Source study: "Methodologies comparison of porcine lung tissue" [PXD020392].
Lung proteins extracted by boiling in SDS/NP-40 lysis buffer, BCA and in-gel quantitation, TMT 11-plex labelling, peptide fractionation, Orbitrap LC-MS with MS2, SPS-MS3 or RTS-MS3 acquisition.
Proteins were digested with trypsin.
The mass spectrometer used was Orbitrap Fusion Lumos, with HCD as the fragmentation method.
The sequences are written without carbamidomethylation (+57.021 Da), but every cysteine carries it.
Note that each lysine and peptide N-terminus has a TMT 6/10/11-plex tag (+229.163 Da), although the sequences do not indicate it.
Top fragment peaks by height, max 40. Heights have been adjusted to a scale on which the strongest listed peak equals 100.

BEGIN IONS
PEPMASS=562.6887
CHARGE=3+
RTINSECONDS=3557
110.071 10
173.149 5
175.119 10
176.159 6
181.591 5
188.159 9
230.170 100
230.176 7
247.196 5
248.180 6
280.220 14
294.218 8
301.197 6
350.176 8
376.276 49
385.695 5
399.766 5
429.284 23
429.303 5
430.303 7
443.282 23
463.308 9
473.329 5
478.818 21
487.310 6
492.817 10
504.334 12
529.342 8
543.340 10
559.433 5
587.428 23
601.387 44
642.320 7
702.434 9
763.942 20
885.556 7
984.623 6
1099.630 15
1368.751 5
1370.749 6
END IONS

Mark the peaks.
{"230.170": "tag ion", "294.218": "b1(2+)", "301.197": "y3(2+)", "376.276": "y1", "399.766": "b4(2+)", "443.282": "b5(2+)", "487.310": "y2-NH3", "492.817": "b6(2+)", "504.334": "y2", "543.340": "b7(2+)", "559.433": "a1", "587.428": "b1", "601.387": "y3", "702.434": "y4", "885.556": "b5", "984.623": "b6", "1099.630": "y9"}

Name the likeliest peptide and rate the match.
KPGGSVTPQK
Estimated probability: 0.99
Other possibilities: nothing close

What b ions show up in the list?
b1, b4, b5, b6 and b7.